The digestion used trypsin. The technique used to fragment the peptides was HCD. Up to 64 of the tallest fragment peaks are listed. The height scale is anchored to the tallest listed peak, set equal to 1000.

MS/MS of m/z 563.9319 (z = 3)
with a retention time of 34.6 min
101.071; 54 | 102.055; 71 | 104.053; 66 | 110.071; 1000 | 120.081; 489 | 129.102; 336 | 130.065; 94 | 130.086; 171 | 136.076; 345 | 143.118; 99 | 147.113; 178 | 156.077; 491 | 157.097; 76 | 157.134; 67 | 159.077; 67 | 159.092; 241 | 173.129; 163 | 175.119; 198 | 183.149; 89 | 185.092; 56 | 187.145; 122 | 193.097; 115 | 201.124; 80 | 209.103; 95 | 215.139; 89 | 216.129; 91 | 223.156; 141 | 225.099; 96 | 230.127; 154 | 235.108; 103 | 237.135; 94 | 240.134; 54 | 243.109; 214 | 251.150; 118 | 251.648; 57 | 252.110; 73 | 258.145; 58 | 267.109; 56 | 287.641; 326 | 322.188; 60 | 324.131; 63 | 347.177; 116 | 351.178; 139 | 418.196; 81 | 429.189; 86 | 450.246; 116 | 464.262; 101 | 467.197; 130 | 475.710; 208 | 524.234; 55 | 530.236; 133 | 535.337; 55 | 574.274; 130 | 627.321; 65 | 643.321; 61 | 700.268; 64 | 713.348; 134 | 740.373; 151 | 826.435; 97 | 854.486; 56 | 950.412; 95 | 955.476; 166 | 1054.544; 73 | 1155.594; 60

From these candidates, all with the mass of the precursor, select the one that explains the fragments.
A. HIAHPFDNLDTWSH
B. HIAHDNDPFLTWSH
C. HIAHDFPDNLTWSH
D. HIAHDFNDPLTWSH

Best fit: D
The matched b and y ions number 7 for A, 11 for B, 11 for C and 15 for D.

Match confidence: 99%
Interpreted peaks: 110.07 = immonium H; 120.08 = immonium F; 156.08 = y1; 159.09 = immonium W; 187.15 = int. LT-CO; 209.10 = int. AH; 215.14 = int. LT; 223.16 = a2; 225.10 = y2-H2O; 230.13 = b4++; 243.11 = y2; 251.15 = b2; 287.64 = b5++; 322.19 = b3; 324.13 = int. AHD; 418.20 = b7++; 429.19 = y3; 467.20 = b8-NH3++; 475.71 = b8++; 524.23 = b9++; 530.24 = y4; 574.27 = b5; 643.32 = y5; 740.37 = y6; 950.41 = b8